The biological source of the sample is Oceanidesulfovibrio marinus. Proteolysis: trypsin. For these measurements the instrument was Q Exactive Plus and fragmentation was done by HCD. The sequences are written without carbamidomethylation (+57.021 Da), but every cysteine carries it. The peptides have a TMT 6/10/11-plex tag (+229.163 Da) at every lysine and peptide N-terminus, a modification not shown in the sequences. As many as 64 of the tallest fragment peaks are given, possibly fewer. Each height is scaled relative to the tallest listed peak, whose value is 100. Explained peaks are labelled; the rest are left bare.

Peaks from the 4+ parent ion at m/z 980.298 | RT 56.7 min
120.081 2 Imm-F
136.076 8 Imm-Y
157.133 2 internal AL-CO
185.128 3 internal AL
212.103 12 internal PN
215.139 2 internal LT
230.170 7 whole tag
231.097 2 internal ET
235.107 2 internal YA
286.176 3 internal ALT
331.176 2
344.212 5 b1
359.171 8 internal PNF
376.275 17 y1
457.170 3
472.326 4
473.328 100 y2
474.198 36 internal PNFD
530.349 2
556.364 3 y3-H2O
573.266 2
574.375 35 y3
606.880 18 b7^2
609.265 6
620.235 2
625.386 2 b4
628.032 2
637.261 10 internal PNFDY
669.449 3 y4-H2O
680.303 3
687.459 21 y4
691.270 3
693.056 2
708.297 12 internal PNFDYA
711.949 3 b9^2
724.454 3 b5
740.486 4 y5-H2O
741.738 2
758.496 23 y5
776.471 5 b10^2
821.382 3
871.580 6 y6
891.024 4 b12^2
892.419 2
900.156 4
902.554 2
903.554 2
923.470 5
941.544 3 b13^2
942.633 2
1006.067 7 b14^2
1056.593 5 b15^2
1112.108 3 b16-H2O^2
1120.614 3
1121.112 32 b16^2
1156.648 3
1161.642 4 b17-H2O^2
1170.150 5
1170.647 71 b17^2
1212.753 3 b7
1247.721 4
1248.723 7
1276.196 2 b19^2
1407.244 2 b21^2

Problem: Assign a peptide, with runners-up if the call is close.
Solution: NPALVMKPIETQTETEVPNFDYAIALTPK - confident

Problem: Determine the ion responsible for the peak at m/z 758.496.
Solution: m/z 758.496 represents y5, namely the last 5 residues (ALTPK), charge 1+.

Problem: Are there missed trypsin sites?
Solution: None.

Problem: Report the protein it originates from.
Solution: Pyruvate:ferredoxin oxidoreductase (nifJ, A0ABX6NC80), residues 756 to 784.

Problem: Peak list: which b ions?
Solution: b1, b4, b5, b7, b9, b10, b12, b13, b14, b15, b16, b17, b19 and b21.